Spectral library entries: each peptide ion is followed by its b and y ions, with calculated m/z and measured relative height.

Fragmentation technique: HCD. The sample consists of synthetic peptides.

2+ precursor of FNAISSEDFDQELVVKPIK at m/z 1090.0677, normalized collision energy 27
333.156	100 = b3
1733.896	81 = y15
357.250	53 = y3
262.119	46 = b2
959.512	40 = y17(2+)
867.451	36 = y15(2+)
485.345	35 = y4
923.993	33 = y16(2+)
1646.864	31 = y14
1430.789	30 = y12
1315.762	22 = y11
1053.667	21 = y9
584.413	21 = y5
1559.832	18 = y13
446.240	15 = b4
1168.694	15 = y10
683.481	12 = y6
796.565	10 = y7
823.935	9 = y14(2+)
1016.534	8 = y18(2+)
1846.980	8 = y16
147.113	6 = y1
1496.654	6 = b13
1126.469	6 = b10
1694.791	6 = b15
864.373	6 = b8
1383.570	5 = b12
1595.722	5 = b14
533.272	4 = b5
925.608	4 = y8
260.197	3 = y2
1254.527	3 = b11

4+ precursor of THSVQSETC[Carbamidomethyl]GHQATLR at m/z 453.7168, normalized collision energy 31
522.256	100 = y9(2+)
239.114	63 = b2
588.346	60 = y5
471.732	56 = y8(2+)
460.288	49 = y4
782.427	45 = y7
425.214	43 = b4
630.294	36 = y11(2+)
326.146	29 = b3
175.119	26 = y1
363.206	26 = y6(2+)
389.251	23 = y3
391.717	22 = y7(2+)
553.273	20 = b5
725.405	16 = y6
463.218	13 = y12(3+)
942.457	13 = y8
640.305	12 = b6
586.777	12 = y10(2+)
288.203	9 = y2
1043.505	8 = y9
320.656	3 = b6(2+)
385.177	2 = b7(2+)
277.140	2 = b5(2+)

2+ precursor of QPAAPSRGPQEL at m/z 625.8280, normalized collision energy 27
883.463	100 = y8
442.235	34 = y8(2+)
1025.537	19 = y10
954.500	8 = y9
477.754	8 = y9(2+)
561.799	5 = y11(2+)
132.102	4 = y1
560.281	4 = b11(2+)
786.410	4 = y7
699.378	3 = y6
543.277	3 = y5
261.145	3 = y2
368.193	2 = b4
226.119	2 = b2
486.256	2 = y4
990.512	2 = b10
552.278	2 = b6

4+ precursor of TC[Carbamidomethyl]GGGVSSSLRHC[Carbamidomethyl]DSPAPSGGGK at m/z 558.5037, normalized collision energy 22
657.310	100 = y21(3+)
262.086	20 = b2
502.262	18 = y6
521.221	14 = b15(3+)
577.251	14 = b17(3+)
710.653	13 = y22(3+)
670.352	10 = y8
492.210	8 = b14(3+)
335.680	7 = y8(2+)
781.328	7 = b15(2+)
567.265	5 = y17(3+)
757.384	5 = y9
865.373	5 = b17(2+)
251.635	4 = y6(2+)
638.302	3 = y20(3+)
600.283	3 = b12(2+)
600.288	3 = y18(3+)
850.394	3 = y17(2+)
538.255	2 = y16(3+)
379.196	2 = y9(2+)

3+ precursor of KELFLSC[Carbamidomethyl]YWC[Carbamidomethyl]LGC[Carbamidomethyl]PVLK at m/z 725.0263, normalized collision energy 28
673.370	100 = y6
946.485	71 = y8
786.454	64 = y7
1041.507	40 = b8
456.318	33 = y4
1132.564	20 = y9
631.381	20 = b5
878.444	17 = b7
147.113	14 = y1
616.349	14 = y5
1227.587	12 = b9
473.746	12 = y8(2+)
260.197	10 = y2
518.297	10 = b4
614.297	9 = b9(2+)
371.229	7 = b3
566.786	7 = y9(2+)
718.413	7 = b6
694.312	6 = b10(2+)
393.731	5 = y7(2+)
1387.617	5 = b10
258.145	4 = b2
1295.628	4 = y10
750.854	2 = b11(2+)
521.257	1 = b8(2+)
648.317	1 = y10(2+)
1557.723	1 = b12

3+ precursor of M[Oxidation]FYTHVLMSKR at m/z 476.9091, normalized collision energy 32
634.370	100 = y5
521.286	64 = y4
733.439	34 = y6
175.119	29 = y1
435.753	26 = y7(2+)
486.276	26 = y8(2+)
567.808	25 = y9(2+)
390.246	23 = y3
641.342	12 = y10(2+)
870.498	7 = y7
317.689	7 = y5(2+)
348.644	6 = b5(2+)
367.223	5 = y6(2+)
795.349	4 = b6
696.281	4 = b5
303.214	3 = y2
295.111	3 = b2
971.545	3 = y8
458.174	2 = b3

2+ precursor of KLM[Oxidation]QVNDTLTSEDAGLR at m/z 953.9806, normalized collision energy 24
1062.543	100 = y10
416.262	96 = y4
1291.612	95 = y12
845.419	63 = b7
1491.700	55 = b13
889.933	46 = y16(2+)
848.411	41 = y8
1390.681	37 = y13
616.349	36 = b5
1518.740	33 = y14
961.495	29 = y9
946.466	27 = b8
747.363	27 = y7
833.391	26 = y15(2+)
1177.570	22 = y11
1059.550	20 = b9
175.119	17 = y1
1160.598	13 = b10
531.289	13 = y5
1732.842	12 = b16
345.224	11 = y3
660.331	10 = y6
389.222	10 = b3
1665.775	10 = y15
730.392	9 = b6
517.280	8 = b4
1376.673	7 = b12